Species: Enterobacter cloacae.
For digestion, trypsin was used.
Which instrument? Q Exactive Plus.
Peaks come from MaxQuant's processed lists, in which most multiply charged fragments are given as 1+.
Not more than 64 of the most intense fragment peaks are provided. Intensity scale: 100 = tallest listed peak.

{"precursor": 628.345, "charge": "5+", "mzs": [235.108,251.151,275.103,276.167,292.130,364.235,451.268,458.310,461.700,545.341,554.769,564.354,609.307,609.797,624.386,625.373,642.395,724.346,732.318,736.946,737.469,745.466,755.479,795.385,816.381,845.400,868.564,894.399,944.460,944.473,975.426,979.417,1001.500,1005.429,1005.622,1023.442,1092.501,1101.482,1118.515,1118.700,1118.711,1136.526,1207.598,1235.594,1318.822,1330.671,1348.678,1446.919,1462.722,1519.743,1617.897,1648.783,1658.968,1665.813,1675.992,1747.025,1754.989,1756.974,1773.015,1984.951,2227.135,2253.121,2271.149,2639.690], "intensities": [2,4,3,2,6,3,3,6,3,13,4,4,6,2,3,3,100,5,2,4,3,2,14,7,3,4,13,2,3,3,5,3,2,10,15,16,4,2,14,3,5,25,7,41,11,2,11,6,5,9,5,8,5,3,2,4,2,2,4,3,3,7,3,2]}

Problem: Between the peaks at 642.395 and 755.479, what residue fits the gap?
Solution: With a residue mass of 113.084, leucine or isoleucine (L/I) matches the gap of 113.084.

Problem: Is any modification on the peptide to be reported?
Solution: Yes - carbamylation on K17.

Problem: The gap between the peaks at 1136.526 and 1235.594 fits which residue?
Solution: Subtraction gives 99.068, which matches the residue mass of valine (V) (99.068).

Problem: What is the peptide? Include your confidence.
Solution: YQGGHNAGHTLVINGEK(+43.01)TVLHLIPSGILR
Probability: 0.90

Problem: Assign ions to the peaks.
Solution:
internal-LH: 251.151
b(2)-NH3: 275.103
b(2): 292.130
internal-LHL: 364.235
internal-HTLV: 451.268
y(4): 458.310
b(9)^2: 461.700
y(5): 545.341
y(6)-H2O: 624.386
y(6)-NH3: 625.373
y(6): 642.395
y(13)-NH3^2: 736.946
y(7)-H2O: 737.469
y(13)^2: 745.466
y(7): 755.479
b(16)-NH3^2: 816.381
y(8): 868.564
b(19)-H2O^2: 1001.500
b(10)-H2O: 1005.429
y(9): 1005.622
b(10): 1023.442
b(11)-H2O: 1118.515
y(10): 1118.700
b(11): 1136.526
a(12): 1207.598
b(12): 1235.594
y(12): 1318.822
b(13)-H2O: 1330.671
b(13): 1348.678
b(14): 1462.722
b(15): 1519.743
b(16): 1648.783
y(15)-NH3: 1658.968
y(15): 1675.992
y(16)-NH3: 1773.015
b(21)-NH3: 2253.121